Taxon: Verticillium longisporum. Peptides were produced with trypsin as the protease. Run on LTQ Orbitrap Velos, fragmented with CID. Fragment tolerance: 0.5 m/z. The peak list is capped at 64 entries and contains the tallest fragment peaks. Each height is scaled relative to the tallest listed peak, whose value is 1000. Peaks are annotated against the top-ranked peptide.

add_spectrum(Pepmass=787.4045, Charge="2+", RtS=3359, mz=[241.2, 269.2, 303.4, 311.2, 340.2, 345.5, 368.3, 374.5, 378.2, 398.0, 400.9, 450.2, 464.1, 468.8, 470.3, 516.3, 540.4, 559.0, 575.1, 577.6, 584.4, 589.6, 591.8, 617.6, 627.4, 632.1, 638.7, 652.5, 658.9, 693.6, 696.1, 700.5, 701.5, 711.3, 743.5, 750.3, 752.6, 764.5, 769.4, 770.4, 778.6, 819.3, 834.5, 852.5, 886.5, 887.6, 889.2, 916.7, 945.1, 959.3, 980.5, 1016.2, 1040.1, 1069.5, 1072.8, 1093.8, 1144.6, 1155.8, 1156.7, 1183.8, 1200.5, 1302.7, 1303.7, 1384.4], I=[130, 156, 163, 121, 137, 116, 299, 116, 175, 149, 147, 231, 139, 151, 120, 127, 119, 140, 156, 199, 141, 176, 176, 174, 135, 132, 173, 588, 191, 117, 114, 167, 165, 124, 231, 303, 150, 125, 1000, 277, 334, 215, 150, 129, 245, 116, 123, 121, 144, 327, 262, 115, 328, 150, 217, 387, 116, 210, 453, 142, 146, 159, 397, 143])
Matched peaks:
- y3 +GAR, 303.4
- y4 +A, 374.5
- y6 +YD, 652.5
- y8 +TV, 852.5
- y9 +Q, 980.5
- y10 +L, 1093.8
- b2 +YF, 311.2
- b3 +G, 368.3
- y8-H2O, 834.5
- a3, 340.2
- prec-H2O 2+, 778.6
Call: YFGLLQTVYDAGAR - almost certain
Modified residues: none
Mass error: +0.5 ppm
Share of listed intensity explained: 21%
Bond coverage: 8 of 13
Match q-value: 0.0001
Neutral mass: 1572.794 Da
Order not shown by the fragments: Y1-F2, T7-V8, Y9-D10, G12-R14